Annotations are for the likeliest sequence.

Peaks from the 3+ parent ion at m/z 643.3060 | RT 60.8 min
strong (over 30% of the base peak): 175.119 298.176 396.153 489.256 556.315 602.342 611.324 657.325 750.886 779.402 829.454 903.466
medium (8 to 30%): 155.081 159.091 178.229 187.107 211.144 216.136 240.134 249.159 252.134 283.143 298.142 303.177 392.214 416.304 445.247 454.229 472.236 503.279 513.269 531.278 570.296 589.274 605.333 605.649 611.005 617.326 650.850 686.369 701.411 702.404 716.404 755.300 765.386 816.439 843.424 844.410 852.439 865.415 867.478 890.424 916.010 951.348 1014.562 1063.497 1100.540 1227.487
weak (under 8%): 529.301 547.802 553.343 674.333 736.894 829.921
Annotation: imm W (159.091) | y1 (175.119) | a2 (249.159) | y2 (303.177) | y3-NH3 (472.236) | y3 (489.256) | y4 (602.342) | b5 (605.333) | y5 (701.411) | y6 (816.439) | b7 (865.415) | y7 (903.466) | y8 (1063.497) | b10 (1227.487)
Leading candidate: YLKEAMEC(cam)SDVIWQR
Match probability: 99%
Modifications: carbamidomethylation on C8 | Molecular formula: C84H130N22O26S2 | Theoretical neutral mass: 1926.8968 Da | Neutral mass: 1926.896 Da

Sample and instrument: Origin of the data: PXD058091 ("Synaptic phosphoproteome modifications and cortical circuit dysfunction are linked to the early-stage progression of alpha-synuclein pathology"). Sample source (organism): Mus musculus. Proteolysis: trypsin. Fragmentation by HCD; spectra measured on Orbitrap Fusion Lumos.